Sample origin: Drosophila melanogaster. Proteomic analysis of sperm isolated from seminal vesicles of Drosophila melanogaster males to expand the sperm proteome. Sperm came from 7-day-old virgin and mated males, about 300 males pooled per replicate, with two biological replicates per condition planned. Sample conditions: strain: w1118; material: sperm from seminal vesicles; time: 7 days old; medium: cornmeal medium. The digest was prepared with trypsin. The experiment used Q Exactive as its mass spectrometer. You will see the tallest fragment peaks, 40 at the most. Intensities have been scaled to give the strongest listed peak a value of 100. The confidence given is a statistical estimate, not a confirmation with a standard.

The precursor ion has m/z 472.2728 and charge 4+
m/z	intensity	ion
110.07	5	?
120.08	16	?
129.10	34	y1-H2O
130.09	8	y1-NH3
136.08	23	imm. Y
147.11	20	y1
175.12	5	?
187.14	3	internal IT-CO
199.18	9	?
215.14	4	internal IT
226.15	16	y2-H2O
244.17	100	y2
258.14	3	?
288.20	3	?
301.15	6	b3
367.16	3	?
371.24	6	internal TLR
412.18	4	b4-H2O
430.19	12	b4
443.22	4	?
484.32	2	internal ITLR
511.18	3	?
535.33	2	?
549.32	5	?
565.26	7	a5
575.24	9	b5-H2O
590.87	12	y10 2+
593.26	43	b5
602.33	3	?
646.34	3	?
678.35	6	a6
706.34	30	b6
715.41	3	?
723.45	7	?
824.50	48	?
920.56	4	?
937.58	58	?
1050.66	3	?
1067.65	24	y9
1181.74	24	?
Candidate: KGDEYIITLRPLKDPK
Confidence: probable, 90%
PTMs: none | Chemical formula: C86H144N22O25 | Calculated mass: 1885.0673 Da | Precursor mass error: -2.8 ppm | Cleavages seen: 7 of 15 | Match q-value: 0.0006 | Protein: Uncharacterized protein (CG2164, Q8IMJ2) | Observed mass: 1885.062 Da